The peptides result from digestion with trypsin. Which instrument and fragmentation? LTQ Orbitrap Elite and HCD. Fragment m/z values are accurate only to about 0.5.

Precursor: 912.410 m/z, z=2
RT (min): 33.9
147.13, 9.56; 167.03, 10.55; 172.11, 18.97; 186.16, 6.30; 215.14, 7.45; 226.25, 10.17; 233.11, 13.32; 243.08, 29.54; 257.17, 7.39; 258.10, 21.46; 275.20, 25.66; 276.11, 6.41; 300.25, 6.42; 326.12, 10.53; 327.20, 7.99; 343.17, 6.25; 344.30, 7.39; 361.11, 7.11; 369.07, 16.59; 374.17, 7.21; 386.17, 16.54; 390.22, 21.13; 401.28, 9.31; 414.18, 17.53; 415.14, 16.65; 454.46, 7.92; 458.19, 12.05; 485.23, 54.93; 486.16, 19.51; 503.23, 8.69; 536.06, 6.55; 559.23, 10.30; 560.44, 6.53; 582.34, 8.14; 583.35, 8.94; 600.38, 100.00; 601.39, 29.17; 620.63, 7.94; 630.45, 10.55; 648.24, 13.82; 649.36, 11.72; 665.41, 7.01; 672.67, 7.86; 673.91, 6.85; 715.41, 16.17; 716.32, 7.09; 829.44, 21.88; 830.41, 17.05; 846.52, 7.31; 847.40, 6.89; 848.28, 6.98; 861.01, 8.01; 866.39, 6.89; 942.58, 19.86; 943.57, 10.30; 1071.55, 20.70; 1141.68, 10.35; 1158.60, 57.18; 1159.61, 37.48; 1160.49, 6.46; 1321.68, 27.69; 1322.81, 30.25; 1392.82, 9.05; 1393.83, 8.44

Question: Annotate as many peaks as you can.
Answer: 600.38 = y5 | 1158.60 = y10 | 485.23 = b5-H2O | 1159.61 = y10 M+1 | 243.08 = b2-H2O | 601.39 = y5 M+1 | 1321.68 = y11 | 275.20 = y2 | 829.44 = y7 | 258.10 = y2-NH3 | 390.22 = y3 | 1071.55 = y9 | 942.58 = y8 | 414.18 = b4-H2O | 715.41 = y6 | 648.24 = b6-H2O | 233.11 = a2 | 943.57 = y8 M+1 | 147.13 = y1 | 1392.82 = y12 | 583.35 = y5-NH3 | 503.23 = b5 or y4 | 1393.83 = y12 M+1 | 582.34 = y5-H2O | 257.17 = y2-H2O | 716.32 = y6 M+1 | 300.25 = b3-H2O

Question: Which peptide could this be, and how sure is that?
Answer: EMGNAYSELNDPIDQK
Match confidence: 0.99
Lower-ranked matches: none

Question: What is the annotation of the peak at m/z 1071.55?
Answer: The peak at m/z 1071.55 comes from y9, that is, the last 9 residues (ELNDPIDQK), charge 1+.

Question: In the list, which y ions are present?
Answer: y1, y2, y3, y5, y6, y7, y8, y9, y10, y11 and y12.